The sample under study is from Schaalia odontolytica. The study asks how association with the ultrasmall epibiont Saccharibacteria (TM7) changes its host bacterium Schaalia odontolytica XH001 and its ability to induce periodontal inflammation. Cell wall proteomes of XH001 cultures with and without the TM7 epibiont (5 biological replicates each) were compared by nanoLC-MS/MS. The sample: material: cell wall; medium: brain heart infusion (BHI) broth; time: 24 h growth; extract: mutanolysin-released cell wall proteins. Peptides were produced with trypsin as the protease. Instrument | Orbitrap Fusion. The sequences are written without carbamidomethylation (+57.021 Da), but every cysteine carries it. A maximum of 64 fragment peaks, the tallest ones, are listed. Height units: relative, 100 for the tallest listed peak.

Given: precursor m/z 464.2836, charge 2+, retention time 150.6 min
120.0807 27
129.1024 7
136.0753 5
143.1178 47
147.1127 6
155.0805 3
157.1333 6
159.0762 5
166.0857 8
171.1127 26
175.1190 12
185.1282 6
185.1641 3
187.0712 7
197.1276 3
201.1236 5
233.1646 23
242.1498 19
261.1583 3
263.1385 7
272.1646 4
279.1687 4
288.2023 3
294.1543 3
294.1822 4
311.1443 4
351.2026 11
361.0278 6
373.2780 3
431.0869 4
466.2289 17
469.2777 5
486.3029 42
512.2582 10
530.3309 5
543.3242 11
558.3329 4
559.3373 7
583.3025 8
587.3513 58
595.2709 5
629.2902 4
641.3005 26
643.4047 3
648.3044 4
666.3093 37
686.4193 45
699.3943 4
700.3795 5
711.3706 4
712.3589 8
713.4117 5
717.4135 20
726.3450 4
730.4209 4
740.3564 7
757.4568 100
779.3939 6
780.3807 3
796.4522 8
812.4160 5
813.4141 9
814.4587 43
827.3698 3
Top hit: GIAVTPTLR (confident)
Precursor mass error: -2.4 ppm; Bond coverage: 6 of 8; Residues the ladder does not order: G1-I2, P6-T7
Ions assigned: {"175.1190": "y1", "288.2023": "y2", "486.3029": "y4", "587.3513": "y5", "294.1822": "y5²⁺", "686.4193": "y6", "757.4568": "y7", "171.1127": "b2", "242.1498": "b3", "469.2777": "y4-NH3", "143.1178": "a2", "157.1333": "int(IA-CO)", "185.1282": "int(IA)", "201.1236": "int(VT)"}